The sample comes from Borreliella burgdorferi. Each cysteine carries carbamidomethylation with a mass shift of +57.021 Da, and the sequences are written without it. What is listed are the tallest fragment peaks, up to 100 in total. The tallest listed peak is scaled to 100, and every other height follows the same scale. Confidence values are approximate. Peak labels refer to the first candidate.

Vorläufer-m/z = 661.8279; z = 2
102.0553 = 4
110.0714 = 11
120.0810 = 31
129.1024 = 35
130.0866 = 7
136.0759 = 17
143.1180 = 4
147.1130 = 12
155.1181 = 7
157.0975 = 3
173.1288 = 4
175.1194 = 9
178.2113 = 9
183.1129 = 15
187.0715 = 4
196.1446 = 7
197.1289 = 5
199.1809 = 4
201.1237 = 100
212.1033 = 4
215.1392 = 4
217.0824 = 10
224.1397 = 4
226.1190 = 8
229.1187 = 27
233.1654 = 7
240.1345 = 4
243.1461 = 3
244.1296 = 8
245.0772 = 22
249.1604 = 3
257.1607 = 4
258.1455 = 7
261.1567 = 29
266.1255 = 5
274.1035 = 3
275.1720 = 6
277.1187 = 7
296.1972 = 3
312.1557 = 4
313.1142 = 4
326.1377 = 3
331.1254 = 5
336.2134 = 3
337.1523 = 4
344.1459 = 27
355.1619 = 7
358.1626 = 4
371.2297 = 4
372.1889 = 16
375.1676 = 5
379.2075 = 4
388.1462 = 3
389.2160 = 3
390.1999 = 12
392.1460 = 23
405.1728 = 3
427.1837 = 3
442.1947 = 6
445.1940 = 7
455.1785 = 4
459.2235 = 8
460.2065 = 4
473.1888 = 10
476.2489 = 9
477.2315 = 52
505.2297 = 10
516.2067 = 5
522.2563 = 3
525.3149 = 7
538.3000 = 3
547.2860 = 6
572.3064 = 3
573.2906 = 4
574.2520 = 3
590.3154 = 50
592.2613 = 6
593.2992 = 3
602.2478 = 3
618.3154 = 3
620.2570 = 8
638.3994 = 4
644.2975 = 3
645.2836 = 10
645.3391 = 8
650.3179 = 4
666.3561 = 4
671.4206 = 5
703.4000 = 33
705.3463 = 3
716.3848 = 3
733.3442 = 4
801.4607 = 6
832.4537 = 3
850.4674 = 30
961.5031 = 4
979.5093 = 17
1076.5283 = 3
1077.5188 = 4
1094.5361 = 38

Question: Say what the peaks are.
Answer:
* 102.0553 = E immonium
* 120.0810 = F immonium
* 129.1024 = y1-H2O
* 130.0866 = y1-NH3
* 147.1130 = y1
* 201.1237 = a2
* 217.0824 = int SE
* 229.1187 = b2
* 243.1461 = y2-H2O
* 244.1296 = y2-NH3
* 245.0772 = int DE
* 261.1567 = y2
* 277.1187 = int EF
* 313.1142 = int SEN-H2O
* 326.1377 = b3-H2O
* 331.1254 = int SEN
* 344.1459 = b3
* 358.1626 = int LDE
* 372.1889 = y3-H2O
* 390.1999 = y3
* 392.1460 = int DEF
* 445.1940 = a4
* 455.1785 = b4-H2O
* 459.2235 = y4-H2O
* 460.2065 = y4-NH3
* 473.1888 = b4
* 477.2315 = y4
* 505.2297 = int LDEF
* 572.3064 = y5-H2O
* 573.2906 = y5-NH3
* 590.3154 = y5
* 592.2613 = a5
* 602.2478 = b5-H2O
* 620.2570 = b5
* 703.4000 = y6
* 705.3463 = a6
* 733.3442 = b6
* 832.4537 = y7-H2O
* 850.4674 = y7
* 961.5031 = y8-H2O
* 979.5093 = y8
* 1076.5283 = y9-H2O
* 1077.5188 = y9-NH3
* 1094.5361 = y9

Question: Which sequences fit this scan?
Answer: N[Deamidated]LDEFILSENK [99%]

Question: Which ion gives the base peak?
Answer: The peak at m/z 201.1237 is assigned to a2, which represents the first 2 residues (NL), charge 1+, minus CO.

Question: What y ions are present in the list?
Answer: y1, y2, y3, y4, y5, y6, y7, y8 and y9.